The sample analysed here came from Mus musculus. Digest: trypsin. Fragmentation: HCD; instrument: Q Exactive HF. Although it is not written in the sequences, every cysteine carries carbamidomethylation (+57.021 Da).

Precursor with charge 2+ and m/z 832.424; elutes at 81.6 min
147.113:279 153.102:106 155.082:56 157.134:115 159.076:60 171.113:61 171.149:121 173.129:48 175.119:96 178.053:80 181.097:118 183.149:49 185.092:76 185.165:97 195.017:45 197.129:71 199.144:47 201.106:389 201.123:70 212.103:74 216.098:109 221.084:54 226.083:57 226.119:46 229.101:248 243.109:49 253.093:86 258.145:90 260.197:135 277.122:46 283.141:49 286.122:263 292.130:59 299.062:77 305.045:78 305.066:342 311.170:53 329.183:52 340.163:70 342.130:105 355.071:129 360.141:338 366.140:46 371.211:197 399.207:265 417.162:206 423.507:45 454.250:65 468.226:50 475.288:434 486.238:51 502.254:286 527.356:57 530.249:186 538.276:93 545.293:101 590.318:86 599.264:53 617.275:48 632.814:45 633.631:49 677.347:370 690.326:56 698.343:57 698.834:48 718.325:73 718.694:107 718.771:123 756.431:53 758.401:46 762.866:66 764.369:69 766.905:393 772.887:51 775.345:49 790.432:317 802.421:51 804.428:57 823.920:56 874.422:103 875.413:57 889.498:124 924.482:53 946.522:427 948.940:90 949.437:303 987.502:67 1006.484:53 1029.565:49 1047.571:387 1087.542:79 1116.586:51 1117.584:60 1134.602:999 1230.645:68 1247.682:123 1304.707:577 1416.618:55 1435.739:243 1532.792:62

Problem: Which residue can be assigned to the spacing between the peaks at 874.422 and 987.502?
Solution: The observed gap, 113.080, agrees with the residue mass of leucine or isoleucine (L/I), 113.084.

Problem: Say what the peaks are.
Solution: 147.113 y(1), 260.197 y(2), 475.288 y(4), 590.318 y(5), 677.347 y(6), 790.432 y(7), 889.498 y(8), 946.522 y(9), 1047.571 y(10), 1134.602 y(11), 1247.682 y(12), 1304.707 y(13), 1435.739 y(14), 1532.792 y(15), 766.905 y(15)(2+), 229.101 b(2), 360.141 b(3), 417.162 b(4), 530.249 b(5), 617.275 b(6), 718.325 b(7), 775.345 b(8), 874.422 b(9), 987.502 b(10), 1029.565 y(10)-H2O, 1116.586 y(11)-H2O, 1117.584 y(11)-NH3, 1230.645 y(12)-NH3, 758.401 y(15)-NH3(2+), 342.130 b(3)-H2O, 599.264 b(6)-H2O, 201.106 a(2), 502.254 a(5), 823.920 precursor-NH3(2+), 159.076 int TG, 171.113 int GL, 173.129 int LS-CO, 201.123 int LS, 216.098 int SQ, 258.145 int GLS, 286.122 int PMG, 311.170 int SQI-H2O, 329.183 int SQI, 399.207 int PMGL, 486.238 int PMGLS

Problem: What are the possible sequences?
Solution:
1. MPMGLSTGVISDSQIK (99%)

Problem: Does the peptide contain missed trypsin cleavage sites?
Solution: No missed cleavages.